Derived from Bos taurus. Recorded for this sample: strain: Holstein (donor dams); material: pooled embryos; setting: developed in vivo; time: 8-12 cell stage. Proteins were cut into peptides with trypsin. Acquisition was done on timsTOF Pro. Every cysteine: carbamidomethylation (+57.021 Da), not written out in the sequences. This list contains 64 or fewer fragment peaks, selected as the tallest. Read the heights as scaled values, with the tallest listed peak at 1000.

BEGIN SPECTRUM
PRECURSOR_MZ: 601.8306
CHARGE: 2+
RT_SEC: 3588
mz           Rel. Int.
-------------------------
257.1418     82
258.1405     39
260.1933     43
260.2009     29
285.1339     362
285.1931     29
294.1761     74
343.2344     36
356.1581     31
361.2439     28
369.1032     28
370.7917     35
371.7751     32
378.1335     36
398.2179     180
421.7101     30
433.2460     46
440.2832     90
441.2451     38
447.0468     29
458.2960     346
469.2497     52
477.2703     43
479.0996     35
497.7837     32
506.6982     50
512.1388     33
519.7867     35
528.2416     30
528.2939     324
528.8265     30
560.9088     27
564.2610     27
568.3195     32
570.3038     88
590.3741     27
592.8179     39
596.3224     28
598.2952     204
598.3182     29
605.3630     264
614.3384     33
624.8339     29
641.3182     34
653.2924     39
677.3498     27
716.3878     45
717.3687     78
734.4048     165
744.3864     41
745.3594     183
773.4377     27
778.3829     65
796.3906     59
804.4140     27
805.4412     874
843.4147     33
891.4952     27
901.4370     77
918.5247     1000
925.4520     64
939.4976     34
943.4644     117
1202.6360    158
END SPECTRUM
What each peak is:
| m/z | ion |
|---|---|
| 257.1418 | a2 |
| 260.1933 | y2 |
| 285.1339 | b2 |
| 294.1761 | y5-H2O^2+ |
| 343.2344 | y3-H2O |
| 361.2439 | y3 |
| 398.2179 | b3 |
| 421.7101 | b7^2+ |
| 440.2832 | y4-H2O |
| 458.2960 | y4 |
| 469.2497 | b4 |
| 519.7867 | y9-NH3^2+ |
| 528.2939 | y9^2+ |
| 570.3038 | a5 |
| 592.8179 | precursor-H2O^2+ |
| 598.2952 | b5 |
| 605.3630 | y5 |
| 716.3878 | y6-H2O |
| 717.3687 | y6-NH3 |
| 734.4048 | y6 |
| 745.3594 | b6 |
| 805.4412 | y7 |
| 918.5247 | y8 |
| 925.4520 | b8-H2O |
| 943.4644 | b8 |
Likeliest peptide: FHIAEFPTLK
Estimated probability: 0.99
Modified residues: none | Intensity explained: 76% | Backbone bonds with an ion: 8 of 9 | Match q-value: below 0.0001 | Taxon: Bos taurus | Precursor neutral mass: 1201.647 Da | Order not shown by the fragments: L9-K10